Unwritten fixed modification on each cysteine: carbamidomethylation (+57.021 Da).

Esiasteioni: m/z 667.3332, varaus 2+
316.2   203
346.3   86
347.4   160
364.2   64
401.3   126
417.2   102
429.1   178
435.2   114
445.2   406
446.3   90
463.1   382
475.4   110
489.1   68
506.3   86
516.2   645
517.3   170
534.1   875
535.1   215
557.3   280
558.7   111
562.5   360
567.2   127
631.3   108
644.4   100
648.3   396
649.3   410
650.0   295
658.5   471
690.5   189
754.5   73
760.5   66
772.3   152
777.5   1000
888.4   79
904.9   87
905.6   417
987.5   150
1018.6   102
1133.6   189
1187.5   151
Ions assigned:
347.4,y3 +SLK
475.4,y4 +Q
562.5,y5 +S
690.5,y6 +Q
777.5,y7 +S
905.6,y8 +Q
1018.6,y9 +L
1133.6,y10 +D
567.2,y10²⁺
316.2,b3 +AED
429.1,b4 +L
557.3,b5 +Q
644.4,b6 +S
772.3,b7 +Q
987.5,b9 +SQ
1187.5,b11 +SL
760.5,y7-NH3
888.4,y8-NH3
754.5,b7-H2O
401.3,a4
658.5,p-H2O²⁺
Best hit: AEDLQSQSQSLK [0.99]
Mods: none
Molecular formula: C54H92N16O23
Bonds covered: 9 of 11
Organism: Verticillium longisporum
Neutral mass: 1332.652 Da

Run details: The specimen is from Verticillium longisporum. The proteins underwent trypsin digestion. Acquisition details: instrument LTQ Orbitrap Velos, fragmentation CID. MS2 resolution: low (0.5 m/z tolerance).